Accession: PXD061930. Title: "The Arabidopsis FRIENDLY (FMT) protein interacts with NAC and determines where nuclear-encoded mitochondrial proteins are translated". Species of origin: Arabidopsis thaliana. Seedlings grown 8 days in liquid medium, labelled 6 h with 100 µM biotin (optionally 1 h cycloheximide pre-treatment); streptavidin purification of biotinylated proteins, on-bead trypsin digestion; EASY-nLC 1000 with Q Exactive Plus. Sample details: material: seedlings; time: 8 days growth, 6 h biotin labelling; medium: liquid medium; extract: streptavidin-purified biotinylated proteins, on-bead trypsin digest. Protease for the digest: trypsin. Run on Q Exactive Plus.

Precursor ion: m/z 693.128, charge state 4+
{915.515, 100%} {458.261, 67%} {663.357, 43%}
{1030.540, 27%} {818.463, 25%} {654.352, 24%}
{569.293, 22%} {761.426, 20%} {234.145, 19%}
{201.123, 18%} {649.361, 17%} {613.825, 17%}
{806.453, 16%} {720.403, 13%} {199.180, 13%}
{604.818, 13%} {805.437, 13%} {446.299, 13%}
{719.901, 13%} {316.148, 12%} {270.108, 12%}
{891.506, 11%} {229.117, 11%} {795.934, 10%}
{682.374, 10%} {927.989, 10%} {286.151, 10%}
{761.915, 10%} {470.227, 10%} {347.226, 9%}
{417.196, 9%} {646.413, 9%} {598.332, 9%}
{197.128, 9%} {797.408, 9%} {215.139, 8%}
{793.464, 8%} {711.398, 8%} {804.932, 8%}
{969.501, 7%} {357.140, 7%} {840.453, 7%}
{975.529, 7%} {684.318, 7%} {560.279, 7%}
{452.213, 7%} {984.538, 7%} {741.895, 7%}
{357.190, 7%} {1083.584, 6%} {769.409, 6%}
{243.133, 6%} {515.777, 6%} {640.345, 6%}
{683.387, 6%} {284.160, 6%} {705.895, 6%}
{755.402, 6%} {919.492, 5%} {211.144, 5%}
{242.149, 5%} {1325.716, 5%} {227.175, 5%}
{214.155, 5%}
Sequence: REPSKLEELGSVLTSLDPGDSIVISK (high)
Molecular formula: C120H205N31O43
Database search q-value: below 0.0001
Precursor neutral mass: 2768.483 Da
Order not shown by the fragments: R1-E2, P3-K5, L6-E7, L9-S11, T14-L16, G19-D20, S21-I22, S25-K26
Peak annotations: 915.515 (y9), 458.261 (y9++), 663.357 (b12++), 1030.540 (y10), 818.463 (y8), 654.352 (b12-H2O++), 569.293 (internal PGDSIV), 234.145 (y2), 201.123 (internal SL), 613.825 (b11++), 720.403 (b13++ M+1), 604.818 (b11-H2O++), 805.437 (b15-NH3++), 446.299 (y4), 719.901 (b13++), 316.148 (internal SLD), 270.108 (internal DPG), 229.117 (internal LD), 927.989 (b17++), 286.151 (b2), 761.915 (b14-NH3++), 470.227 (internal PGDSI), 347.226 (y3), 417.196 (internal TSLD), 646.413 (y6), 598.332 (b5), 215.139 (y4-NH3++), 804.932 (b15-H2O++), 969.501 (b8), 357.140 (internal PGDS), 840.453 (b7), 243.133 (internal LE), 515.777 (y10++), 919.492 (b17-NH3++), 1325.716 (b12)